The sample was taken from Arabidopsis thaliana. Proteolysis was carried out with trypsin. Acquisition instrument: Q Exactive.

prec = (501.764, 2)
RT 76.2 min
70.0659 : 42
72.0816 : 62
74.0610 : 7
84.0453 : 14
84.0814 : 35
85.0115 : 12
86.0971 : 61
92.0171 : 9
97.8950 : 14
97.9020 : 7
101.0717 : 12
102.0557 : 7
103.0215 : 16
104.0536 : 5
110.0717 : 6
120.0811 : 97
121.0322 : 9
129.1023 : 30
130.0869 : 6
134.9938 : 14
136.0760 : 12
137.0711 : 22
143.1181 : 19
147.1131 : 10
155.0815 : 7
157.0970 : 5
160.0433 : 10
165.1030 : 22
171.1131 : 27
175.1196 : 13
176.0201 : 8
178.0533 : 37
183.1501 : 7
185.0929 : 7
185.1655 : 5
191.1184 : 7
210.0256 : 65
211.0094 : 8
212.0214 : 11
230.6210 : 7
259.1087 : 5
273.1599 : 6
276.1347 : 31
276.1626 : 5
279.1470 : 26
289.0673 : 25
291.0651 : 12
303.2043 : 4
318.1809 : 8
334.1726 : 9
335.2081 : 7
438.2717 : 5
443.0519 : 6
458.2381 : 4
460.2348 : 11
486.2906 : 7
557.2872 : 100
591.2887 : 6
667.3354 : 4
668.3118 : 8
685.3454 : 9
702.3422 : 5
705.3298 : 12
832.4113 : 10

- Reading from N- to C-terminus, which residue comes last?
  That is arginine (R).

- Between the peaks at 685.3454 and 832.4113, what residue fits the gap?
  Gap: 147.0659 | Match: phenylalanine (F) | Residue mass: 147.0684

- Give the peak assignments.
  175.1196 y1, 460.2348 y4, 230.6210 y4^2+, 557.2872 y5, 279.1470 y5^2+, 685.3454 y6, 832.4113 y7, 171.1131 b2, 318.1809 b3, 143.1181 a2, 276.1347 internal FQ, 70.0659 imm(P), 72.0816 imm(V), 84.0453 imm(Q-NH3), 101.0717 imm(Q), 104.0536 imm(M), 120.0811 imm(F)

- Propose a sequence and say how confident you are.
  VAFQPPMGR (very high, 99%)

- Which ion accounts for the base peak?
  For m/z 557.2872, the assignment is y5: the last 5 residues (PPMGR), charge 1+.

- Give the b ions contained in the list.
  b2 and b3.